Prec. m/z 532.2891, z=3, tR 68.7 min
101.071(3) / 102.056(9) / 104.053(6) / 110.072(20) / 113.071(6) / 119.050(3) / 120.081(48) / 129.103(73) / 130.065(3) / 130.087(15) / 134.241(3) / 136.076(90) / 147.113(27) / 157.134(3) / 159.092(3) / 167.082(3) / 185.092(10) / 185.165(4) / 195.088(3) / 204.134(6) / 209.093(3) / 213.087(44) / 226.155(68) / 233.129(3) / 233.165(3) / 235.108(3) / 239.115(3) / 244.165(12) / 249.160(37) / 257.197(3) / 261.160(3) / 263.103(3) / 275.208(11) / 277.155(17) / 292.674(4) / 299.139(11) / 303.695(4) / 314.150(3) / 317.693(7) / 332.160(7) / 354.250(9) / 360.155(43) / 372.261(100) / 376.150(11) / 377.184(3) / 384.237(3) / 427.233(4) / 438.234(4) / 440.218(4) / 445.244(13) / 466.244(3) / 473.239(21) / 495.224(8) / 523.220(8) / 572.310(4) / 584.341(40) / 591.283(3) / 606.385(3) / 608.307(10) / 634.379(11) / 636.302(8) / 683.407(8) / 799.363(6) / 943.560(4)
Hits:
* IYYPDFIVPDPKK, probability 99%
Cleavages seen: 9 of 12
Organism: Mus musculus
Order not shown by the fragments: I1-Y2, P4-D5, P9-D10
Fragment matches:
101.071(3) [none] / 102.056(9) [none] / 104.053(6) [none] / 110.072(20) [none] / 113.071(6) [none] / 119.050(3) [none] / 120.081(48) [imm F] / 129.103(73) [y1-H2O] / 130.065(3) [none] / 130.087(15) [y1-NH3] / 134.241(3) [none] / 136.076(90) [imm Y] / 147.113(27) [y1] / 157.134(3) [none] / 159.092(3) [none] / 167.082(3) [none] / 185.092(10) [internal-PD-CO] / 185.165(4) [none] / 195.088(3) [none] / 204.134(6) [none] / 209.093(3) [none] / 213.087(44) [internal-PD] / 226.155(68) [internal-PK] / 233.129(3) [none] / 233.165(3) [internal-FI-CO] / 235.108(3) [internal-DF-CO] / 239.115(3) [none] / 244.165(12) [none] / 249.160(37) [a2] / 257.197(3) [y2-H2O] / 261.160(3) [internal-FI] / 263.103(3) [internal-DF] / 275.208(11) [y2] / 277.155(17) [b2] / 292.674(4) [y5(2+)] / 299.139(11) [none] / 303.695(4) [none] / 314.150(3) [none] / 317.693(7) [none] / 332.160(7) [none] / 354.250(9) [y3-H2O] / 360.155(43) [internal-PDF] / 372.261(100) [y3] / 376.150(11) [internal-YPD] / 377.184(3) [none] / 384.237(3) [none] / 427.233(4) [none] / 438.234(4) [internal-PDPK] / 440.218(4) [b3] / 445.244(13) [none] / 466.244(3) [none] / 473.239(21) [internal-PDFI] / 495.224(8) [none] / 523.220(8) [internal-YPDF] / 572.310(4) [internal-PDFIV] / 584.341(40) [y5] / 591.283(3) [none] / 606.385(3) [none] / 608.307(10) [none] / 634.379(11) [none] / 636.302(8) [none] / 683.407(8) [y6] / 799.363(6) [b6] / 943.560(4) [y8]

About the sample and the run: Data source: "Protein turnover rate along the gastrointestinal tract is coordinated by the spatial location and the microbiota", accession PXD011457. Species: Mus musculus. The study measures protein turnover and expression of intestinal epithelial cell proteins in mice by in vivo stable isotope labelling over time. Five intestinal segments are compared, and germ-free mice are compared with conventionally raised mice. Experimental condition: fraction: SAX fraction pH 3. The digest was prepared with trypsin. The method of fragmentation was HCD.